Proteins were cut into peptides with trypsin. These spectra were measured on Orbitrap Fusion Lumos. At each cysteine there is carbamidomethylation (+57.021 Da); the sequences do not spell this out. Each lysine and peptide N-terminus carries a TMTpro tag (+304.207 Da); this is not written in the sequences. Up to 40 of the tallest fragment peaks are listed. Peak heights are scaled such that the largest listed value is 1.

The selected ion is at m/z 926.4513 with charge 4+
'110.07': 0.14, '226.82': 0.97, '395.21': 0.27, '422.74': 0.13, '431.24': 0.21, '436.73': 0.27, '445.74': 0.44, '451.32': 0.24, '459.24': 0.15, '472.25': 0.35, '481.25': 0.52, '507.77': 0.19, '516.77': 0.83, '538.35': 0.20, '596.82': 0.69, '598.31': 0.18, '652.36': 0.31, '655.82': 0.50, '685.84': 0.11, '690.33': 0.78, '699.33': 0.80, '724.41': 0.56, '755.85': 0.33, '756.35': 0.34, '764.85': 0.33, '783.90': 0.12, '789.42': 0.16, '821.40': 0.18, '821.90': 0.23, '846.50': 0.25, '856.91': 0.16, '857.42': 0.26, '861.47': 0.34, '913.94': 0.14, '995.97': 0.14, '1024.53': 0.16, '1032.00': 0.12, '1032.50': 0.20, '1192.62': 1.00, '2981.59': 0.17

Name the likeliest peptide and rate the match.
AFEHTAAYDSMIANYFGSMVPAYHGESK [almost certain]

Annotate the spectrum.
  1192.62 y8
  516.77 b7²⁺
  699.33 b10²⁺
  690.33 b10-H2O²⁺
  596.82 y8²⁺
  724.41 y4
  481.25 b6²⁺
  655.82 b9²⁺
  445.74 b5²⁺
  472.25 b6-H2O²⁺
  861.47 y5
  756.35 b11-H2O²⁺+i
  755.85 b11-H2O²⁺
  764.85 b11²⁺
  652.36 b3
  395.21 b4²⁺
  436.73 b5-H2O²⁺
  857.42 b13²⁺+i
  451.32 y1
  821.90 b12²⁺+i
  431.24 y5²⁺
  538.35 y2
  507.77 b7-H2O²⁺
  598.31 b8²⁺
  821.40 b12²⁺
  856.91 b13²⁺
  1024.53 y6
  789.42 b4
  995.97 y15²⁺
  110.07 immonium H
  913.94 b14²⁺
  783.90 y12²⁺

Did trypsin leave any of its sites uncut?
Zero.